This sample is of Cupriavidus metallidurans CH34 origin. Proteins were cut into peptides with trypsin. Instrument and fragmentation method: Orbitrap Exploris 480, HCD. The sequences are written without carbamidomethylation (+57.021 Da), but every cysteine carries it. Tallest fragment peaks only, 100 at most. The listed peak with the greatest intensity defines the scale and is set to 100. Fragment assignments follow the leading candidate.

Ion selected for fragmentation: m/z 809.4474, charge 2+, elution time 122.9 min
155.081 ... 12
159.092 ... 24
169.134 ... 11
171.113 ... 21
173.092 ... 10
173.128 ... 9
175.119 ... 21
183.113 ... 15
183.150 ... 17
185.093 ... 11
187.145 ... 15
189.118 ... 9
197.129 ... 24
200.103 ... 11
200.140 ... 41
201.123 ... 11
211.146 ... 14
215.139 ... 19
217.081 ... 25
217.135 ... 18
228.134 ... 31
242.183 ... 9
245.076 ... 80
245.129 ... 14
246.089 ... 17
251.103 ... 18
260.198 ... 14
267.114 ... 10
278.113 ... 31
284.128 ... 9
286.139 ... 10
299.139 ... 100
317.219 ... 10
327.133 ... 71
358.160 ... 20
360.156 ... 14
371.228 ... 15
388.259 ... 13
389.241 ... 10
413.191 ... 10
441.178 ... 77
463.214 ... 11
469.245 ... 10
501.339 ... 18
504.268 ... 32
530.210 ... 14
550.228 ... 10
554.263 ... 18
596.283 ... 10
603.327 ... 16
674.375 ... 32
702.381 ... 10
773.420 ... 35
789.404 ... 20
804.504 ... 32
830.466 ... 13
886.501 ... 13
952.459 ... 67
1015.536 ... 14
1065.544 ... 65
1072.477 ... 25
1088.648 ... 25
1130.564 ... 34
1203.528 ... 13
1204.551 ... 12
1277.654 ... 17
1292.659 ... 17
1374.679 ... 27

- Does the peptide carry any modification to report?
  No, there is none to report.

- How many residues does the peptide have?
  Peptide length = 16 residues.

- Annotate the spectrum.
  260.20 [y2]; 317.22 [y3]; 388.26 [y4]; 501.34 [y5]; 804.50 [y8]; 1088.65 [y11]; 245.08 [b2]; 358.16 [b3]; 371.23 [y4-NH3]; 217.08 [a2]

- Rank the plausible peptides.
  DELTAGQVGFVIAGIK
Assignment confidence: 0.99
Another precursor seems to contribute: YYNIIYDAVDEIK (2+, m/z 809.90): 327.13 [b2]; 389.24 [y3]; 441.18 [b3]; 504.27 [y4]; 554.26 [b4]; 674.38 [y6]; 789.40 [y7]; 952.46 [y8]; 1065.54 [y9]